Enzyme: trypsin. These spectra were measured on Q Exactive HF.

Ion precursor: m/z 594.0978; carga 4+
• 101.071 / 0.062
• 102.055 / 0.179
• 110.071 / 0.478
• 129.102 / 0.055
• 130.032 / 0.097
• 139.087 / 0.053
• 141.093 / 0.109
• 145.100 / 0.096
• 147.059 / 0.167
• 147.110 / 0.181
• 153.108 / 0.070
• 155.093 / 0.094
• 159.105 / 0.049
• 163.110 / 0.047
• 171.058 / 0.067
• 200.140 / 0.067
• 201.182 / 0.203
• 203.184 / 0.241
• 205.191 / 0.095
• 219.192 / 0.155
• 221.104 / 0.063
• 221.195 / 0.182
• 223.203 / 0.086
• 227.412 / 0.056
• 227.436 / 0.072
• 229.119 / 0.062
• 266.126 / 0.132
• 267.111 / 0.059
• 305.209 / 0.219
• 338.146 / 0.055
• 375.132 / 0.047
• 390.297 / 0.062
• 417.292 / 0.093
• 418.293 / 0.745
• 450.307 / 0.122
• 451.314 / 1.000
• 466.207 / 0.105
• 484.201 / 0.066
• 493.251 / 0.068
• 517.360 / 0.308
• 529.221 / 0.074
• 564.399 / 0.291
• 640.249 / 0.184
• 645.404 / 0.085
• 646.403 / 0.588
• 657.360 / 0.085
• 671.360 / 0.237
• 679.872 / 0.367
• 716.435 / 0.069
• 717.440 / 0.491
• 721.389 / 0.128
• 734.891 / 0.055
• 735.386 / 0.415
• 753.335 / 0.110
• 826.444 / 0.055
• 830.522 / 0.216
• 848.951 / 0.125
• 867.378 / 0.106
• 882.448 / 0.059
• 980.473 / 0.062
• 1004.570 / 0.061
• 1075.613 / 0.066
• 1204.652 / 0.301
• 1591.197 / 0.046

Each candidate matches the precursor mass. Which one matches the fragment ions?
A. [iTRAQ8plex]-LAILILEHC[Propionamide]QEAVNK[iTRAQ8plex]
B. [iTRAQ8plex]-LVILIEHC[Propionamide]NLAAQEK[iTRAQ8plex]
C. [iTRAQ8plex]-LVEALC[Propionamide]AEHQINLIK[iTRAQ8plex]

Result: C, [iTRAQ8plex]-LVEALC[Propionamide]AEHQINLIK[iTRAQ8plex].

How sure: very likely
Interpreted peaks:
- y1, 451.314
- b1, 418.293
- b3, 646.403
- b4, 717.440
- imm(H), 110.071
- b10(2+), 735.386
- b2, 517.360
- b8, 1204.652
- y2, 564.399
- b9(2+), 671.360
- cleaved tag, 305.209
- b5, 830.522
- imm(E), 102.055
- b12(2+), 848.951
- int(HQIN), 493.251
- b7, 1075.613
- a1, 390.297
- int(VE), 229.119
- imm(Q), 101.071
- b6, 1004.570
- int(AEH), 338.146
- int(C[Propionamide]AE), 375.132